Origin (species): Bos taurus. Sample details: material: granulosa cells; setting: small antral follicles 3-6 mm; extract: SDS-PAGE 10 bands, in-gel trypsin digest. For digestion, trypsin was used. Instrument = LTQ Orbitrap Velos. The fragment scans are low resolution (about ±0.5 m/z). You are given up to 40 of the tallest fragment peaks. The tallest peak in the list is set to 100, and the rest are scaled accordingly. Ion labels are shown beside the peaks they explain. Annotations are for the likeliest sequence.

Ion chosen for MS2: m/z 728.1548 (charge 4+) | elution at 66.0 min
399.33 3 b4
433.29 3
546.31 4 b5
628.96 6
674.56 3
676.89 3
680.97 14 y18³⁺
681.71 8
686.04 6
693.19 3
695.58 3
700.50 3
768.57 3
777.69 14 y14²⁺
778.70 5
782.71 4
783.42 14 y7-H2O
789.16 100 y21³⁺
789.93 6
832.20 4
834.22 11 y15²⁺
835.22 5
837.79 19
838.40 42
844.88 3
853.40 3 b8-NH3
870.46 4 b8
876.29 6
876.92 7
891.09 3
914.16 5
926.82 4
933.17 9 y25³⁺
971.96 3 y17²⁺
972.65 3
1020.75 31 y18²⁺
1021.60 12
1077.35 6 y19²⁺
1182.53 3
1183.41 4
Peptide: LGLDFPNLPYLIDGTHKLTQSNAILR
Certainty: probable
Theoretical neutral mass: 2908.5811 Da
Precursor mass error: +3.1 ppm
Intensity explained: 55%
Cleavages seen: 8 of 25
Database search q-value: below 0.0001
Stretches of unproven order: G2-D4, P6-N7, Y10-L11, D13-R26